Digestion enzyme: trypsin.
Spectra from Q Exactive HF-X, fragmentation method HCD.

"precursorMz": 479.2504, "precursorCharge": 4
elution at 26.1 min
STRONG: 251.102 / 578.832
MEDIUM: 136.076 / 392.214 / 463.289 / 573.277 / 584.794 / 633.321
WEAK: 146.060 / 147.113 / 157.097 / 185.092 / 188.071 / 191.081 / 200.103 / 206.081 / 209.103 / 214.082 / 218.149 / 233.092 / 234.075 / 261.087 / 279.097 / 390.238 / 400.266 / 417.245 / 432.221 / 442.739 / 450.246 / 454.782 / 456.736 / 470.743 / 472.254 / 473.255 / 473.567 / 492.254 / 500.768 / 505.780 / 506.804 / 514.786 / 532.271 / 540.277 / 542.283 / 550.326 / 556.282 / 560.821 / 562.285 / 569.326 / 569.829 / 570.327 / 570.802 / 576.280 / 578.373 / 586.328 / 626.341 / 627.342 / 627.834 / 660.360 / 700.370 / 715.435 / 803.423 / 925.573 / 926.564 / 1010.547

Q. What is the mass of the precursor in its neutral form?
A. The neutral mass is 1912.972 Da, from (m/z − 1.00728) × 4.

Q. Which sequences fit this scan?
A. RRQVQDEAQGLTDAQAK (99%)

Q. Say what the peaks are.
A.
| m/z | ion |
|---|---|
| 147.113 | y1 |
| 218.149 | y2 |
| 392.214 | b6^2 |
| 417.245 | y4 |
| 456.736 | b7^2 |
| 492.254 | b8^2 |
| 532.271 | y5 |
| 556.282 | b9^2 |
| 576.280 | b10-17^2 |
| 584.794 | b10^2 |
| 633.321 | y6 |
| 803.423 | y8 |

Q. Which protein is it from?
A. MCG1035416 (mCG_1035416, A0ABJ3HKR0), residues 15 to 31.